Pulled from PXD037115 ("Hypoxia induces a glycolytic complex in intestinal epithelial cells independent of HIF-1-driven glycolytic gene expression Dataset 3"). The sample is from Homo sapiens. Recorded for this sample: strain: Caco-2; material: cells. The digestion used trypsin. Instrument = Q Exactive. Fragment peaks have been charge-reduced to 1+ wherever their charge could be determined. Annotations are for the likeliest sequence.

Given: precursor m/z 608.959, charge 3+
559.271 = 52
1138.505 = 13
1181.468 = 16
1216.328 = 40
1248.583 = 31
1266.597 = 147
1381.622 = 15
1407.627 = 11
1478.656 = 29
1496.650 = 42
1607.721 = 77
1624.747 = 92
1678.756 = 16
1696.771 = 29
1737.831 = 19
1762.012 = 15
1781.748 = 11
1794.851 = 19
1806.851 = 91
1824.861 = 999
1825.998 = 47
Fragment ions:
- y14, 1696.77
- b11, 1381.62
- b13 +PE, 1607.72
- b14 +A, 1678.76
- prec, 1824.86
Top candidate: KDNC[Carbamidomethyl]TAKEWTFPEAK
Probability: 90%
Mods: carbamidomethylation on C4 | Elemental formula: C80H121N21O26S | Backbone bonds with an ion: 4 of 14 | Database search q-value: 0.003 | Protein's organism: Homo sapiens | Observed mass: 1823.855 Da